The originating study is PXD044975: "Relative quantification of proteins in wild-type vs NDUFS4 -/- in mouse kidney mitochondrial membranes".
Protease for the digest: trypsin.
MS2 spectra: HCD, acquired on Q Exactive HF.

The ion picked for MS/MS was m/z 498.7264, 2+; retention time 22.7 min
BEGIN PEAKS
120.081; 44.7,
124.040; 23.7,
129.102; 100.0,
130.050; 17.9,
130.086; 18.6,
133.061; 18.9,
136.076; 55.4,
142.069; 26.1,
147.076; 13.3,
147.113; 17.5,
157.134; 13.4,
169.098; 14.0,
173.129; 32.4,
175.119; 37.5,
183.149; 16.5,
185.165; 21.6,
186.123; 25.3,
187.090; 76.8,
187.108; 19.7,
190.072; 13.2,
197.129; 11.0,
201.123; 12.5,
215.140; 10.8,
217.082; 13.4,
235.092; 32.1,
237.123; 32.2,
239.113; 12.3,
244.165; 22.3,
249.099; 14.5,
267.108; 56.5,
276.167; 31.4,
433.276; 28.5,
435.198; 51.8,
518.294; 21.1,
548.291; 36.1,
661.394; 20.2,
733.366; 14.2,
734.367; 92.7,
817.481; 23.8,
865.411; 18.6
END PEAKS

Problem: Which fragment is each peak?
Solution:
175.119  y1
276.167  y2
518.294  y4
734.367  y6
865.411  y7
235.092  a2

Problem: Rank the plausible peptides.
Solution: MMSELETR - almost certain

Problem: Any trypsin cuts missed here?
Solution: None present.

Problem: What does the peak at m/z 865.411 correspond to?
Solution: The peak at m/z 865.411 belongs to y7, i.e. the last 7 residues (MSELETR), charge 1+.